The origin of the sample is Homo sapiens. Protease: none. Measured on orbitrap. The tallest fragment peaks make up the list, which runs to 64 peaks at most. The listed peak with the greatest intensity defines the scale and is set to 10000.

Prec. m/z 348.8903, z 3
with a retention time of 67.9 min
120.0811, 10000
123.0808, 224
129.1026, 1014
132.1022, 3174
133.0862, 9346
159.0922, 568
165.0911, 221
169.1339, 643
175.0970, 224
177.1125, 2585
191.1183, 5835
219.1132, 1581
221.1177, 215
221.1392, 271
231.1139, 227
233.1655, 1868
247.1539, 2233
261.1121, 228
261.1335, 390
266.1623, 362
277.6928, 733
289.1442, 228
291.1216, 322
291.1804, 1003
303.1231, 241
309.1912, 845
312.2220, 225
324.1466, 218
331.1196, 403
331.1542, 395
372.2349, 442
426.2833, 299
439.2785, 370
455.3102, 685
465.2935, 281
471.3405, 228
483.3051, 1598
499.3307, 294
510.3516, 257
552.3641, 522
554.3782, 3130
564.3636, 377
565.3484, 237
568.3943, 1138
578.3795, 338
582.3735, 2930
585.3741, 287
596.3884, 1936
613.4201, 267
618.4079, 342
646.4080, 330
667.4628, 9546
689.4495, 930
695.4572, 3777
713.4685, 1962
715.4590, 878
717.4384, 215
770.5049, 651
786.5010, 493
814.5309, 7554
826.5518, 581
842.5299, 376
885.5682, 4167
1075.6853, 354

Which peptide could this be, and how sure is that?
AFIKRTPVI, probability 0.99

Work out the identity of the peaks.
ion	m/z
F immonium	120.0811
y1	132.1022
a2	191.1183
b2	219.1132
int. KRTP	483.3051
y5	585.3741
a6	689.4495
y6-H2O	695.4572
y6	713.4685
b6	717.4384
y7	826.5518